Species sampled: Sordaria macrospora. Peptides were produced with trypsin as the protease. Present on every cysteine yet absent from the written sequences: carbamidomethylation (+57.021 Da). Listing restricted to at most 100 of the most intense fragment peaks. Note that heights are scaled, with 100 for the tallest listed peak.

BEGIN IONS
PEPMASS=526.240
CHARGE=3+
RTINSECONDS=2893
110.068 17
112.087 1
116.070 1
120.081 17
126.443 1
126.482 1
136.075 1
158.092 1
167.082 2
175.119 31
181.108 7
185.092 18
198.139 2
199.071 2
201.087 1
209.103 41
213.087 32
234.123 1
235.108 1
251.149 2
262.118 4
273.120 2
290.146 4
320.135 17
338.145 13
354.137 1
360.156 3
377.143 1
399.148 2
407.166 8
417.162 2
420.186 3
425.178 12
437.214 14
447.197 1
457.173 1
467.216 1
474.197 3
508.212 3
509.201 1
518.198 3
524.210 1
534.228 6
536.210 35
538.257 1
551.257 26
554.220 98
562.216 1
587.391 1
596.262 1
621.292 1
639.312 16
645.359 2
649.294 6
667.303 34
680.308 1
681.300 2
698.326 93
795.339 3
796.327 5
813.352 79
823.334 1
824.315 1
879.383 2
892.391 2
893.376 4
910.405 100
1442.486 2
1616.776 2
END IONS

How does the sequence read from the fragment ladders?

The precursor is at m/z 526.240, its charge is 3+, and its neutral mass is 1575.698 Da.

The y series is read from the C-terminus and starts from water plus a proton (19.018):
y1 175.119: +156.101 = R
y2 290.146: +115.027 = D
y3 437.214: +147.068 = F
y4 551.257: +114.043 = N
y5 698.326: +147.069 = F
y6 813.352: +115.026 = D
y7 910.405: +97.053 = P
Remaining mass between the last y ion and MH+: 666.30 = a stretch that the mass alone does not identify

b ladder as read from the N-terminus, with a proton (1.007) as the base:
b2 209.103: +208.096 = maybe A + H; order not shown
b3 338.145: +129.042 = E
b4 425.178: +87.033 = S
b5 554.220: +129.042 = E
b6 667.303: +113.083 = L/I
b8 879.383: +212.080 = maybe D + P; order not shown

Combined: <gap 208.096>ESELPDFNFDR. These steps give only the mass of each gap. L is written for L/I.

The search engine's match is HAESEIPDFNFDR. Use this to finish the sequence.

HA weighs 208.096, for the gap of 208.096.
Its calculated mass is 1575.695 Da, and the precursor gives 1575.698.

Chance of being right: 99%
Labelled peaks:
175.119 → y1
290.146 → y2
437.214 → y3
551.257 → y4
698.326 → y5
813.352 → y6
910.405 → y7
209.103 → b2
338.145 → b3
425.178 → b4
554.220 → b5
667.303 → b6
879.383 → b8
158.092 → y1-NH3
273.120 → y2-NH3
420.186 → y3-NH3
534.228 → y4-NH3
681.300 → y5-NH3
795.339 → y6-H2O
796.327 → y6-NH3
892.391 → y7-H2O
893.376 → y7-NH3
447.197 → y7-NH3^2+
320.135 → b3-H2O
407.166 → b4-H2O
536.210 → b5-H2O
649.294 → b6-H2O
181.108 → a2
639.312 → a6
185.092 → internal PD-CO
201.087 → internal AE
213.087 → internal PD
234.123 → internal FN-CO
262.118 → internal FN
360.156 → internal PDF
377.143 → internal DFN
417.162 → internal AESE
474.197 → internal PDFN
524.210 → internal DFNF
112.087 → imm. R-NH3
120.081 → imm. F